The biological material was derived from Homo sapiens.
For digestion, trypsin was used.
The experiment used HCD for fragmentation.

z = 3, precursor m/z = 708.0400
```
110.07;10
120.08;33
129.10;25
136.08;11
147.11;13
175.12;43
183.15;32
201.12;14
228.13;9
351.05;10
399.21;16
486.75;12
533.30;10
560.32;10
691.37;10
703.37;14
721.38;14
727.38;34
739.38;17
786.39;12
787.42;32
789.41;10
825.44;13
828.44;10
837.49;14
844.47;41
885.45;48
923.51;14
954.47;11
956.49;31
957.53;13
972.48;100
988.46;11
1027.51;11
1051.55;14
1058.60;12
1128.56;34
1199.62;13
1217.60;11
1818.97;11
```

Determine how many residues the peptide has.
22 residues.

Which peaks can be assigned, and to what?
y1	175.12
y3	399.21
y6	727.38
y7	828.44
y8	885.45
y9	972.48
y9²⁺	486.75
y11	1128.56
y12	1199.62
y16²⁺	786.39
y20²⁺	956.49
b8	739.38
b10	923.51
b12	1051.55
y9-H2O	954.47
b6-H2O	533.30
b8-H2O	721.38
a2	183.15
IS internal	201.12
AGV internal	228.13
H immonium	110.07

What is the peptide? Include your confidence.
PLGPSVMGLAAGVSGTSQISHR
Match probability: 99%
Alternatives: none

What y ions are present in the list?
y1, y3, y6, y7, y8, y9, y11, y12, y16 and y20.

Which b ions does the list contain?
b8, b10 and b12.

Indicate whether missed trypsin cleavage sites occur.
No missed cleavages.